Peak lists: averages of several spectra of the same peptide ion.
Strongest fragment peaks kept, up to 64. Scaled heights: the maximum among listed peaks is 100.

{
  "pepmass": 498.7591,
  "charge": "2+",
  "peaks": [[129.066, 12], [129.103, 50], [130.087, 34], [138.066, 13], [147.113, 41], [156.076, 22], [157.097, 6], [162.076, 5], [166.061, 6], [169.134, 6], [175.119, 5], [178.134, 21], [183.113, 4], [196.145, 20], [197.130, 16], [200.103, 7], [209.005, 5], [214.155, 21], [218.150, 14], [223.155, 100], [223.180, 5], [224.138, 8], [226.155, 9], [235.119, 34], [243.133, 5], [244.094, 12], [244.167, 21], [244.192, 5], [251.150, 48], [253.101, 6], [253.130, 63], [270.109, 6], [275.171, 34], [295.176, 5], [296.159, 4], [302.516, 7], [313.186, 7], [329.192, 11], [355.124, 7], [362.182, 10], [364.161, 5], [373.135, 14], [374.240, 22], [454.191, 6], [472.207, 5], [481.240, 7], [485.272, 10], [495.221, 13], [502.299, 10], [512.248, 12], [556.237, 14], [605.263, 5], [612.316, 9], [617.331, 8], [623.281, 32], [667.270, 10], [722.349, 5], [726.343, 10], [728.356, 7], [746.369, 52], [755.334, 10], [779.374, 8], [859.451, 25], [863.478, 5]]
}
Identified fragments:
- int. GA, 129.07
- y(1)-H2O, 129.10
- y(1)-NH3, 130.09
- y(1), 147.11
- int. VG, 157.10
- y(2), 218.15
- a(2), 223.16
- int. IE, 243.13
- int. DQ, 244.09
- b(2), 251.15
- y(3), 275.17
- int. EDQ-H2O, 355.12
- b(3)-H2O, 362.18
- int. EDQ, 373.14
- y(4), 374.24
- int. EDQV, 472.21
- y(5)-NH3, 485.27
- b(4), 495.22
- y(5), 502.30
- b(5)-H2O, 605.26
- y(6), 617.33
- b(5), 623.28
- b(6), 722.35
- y(7)-H2O, 728.36
- y(7), 746.37
- b(7), 779.37
- y(8), 859.45
Ranking:
* HIEDQVGAK	very high
Modified residues: none
Molecular formula: C42H69N13O15
Theoretical neutral mass: 995.5036 Da
Backbone bonds with an ion: 8 of 8
From protein: 2-methylisocitrate lyase (prpB, P77541)
Protein's organism: Escherichia coli
Order not fixed by the main ion series: none

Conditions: Material from Escherichia coli was analysed. Ion dissociation was performed by HCD.